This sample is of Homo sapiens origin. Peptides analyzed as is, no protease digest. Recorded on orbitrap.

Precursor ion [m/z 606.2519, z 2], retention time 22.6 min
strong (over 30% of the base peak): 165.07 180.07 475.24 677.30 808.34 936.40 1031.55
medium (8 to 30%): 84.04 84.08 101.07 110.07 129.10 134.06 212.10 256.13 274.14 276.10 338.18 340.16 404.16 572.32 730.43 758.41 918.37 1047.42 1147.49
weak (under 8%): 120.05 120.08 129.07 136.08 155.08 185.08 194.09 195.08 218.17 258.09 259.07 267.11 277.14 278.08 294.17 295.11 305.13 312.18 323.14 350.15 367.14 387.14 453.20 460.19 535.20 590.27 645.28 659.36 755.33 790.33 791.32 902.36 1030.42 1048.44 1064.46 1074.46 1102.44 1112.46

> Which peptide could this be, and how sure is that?
#1 M[Oxidation]QQMSDHRY: 0.99

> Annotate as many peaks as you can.
338.18: y2 +RY | 475.24: y3 +H | 590.27: y4 +D | 677.30: y5 +S | 808.34: y6 +M | 936.40: y7 +Q | 1064.46: y8 +Q | 276.10: b2 +M[Oxidation]Q | 404.16: b3 +Q | 535.20: b4 +M | 1030.42: b8 | 790.33: y6-H2O | 791.32: y6-NH3 | 460.19: y7-NH3²⁺ | 212.10: b2-CH4SO | 258.09: b2-H2O | 259.07: b2-NH3 | 340.16: b3-CH4SO | 387.14: b3-NH3 | 120.05: a1 | 294.17: int. HR | 84.04: Imm-Q-NH3 | 101.07: Imm-Q | 110.07: Imm-H | 136.08: Imm-Y

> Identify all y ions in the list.
y2, y3, y4, y5, y6, y7 and y8.

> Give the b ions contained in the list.
b2, b3, b4 and b8.

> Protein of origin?
N(G),N(G)-dimethylarginine dimethylaminohydrolase 1 (DDAH1, O94760), residues 201 to 209.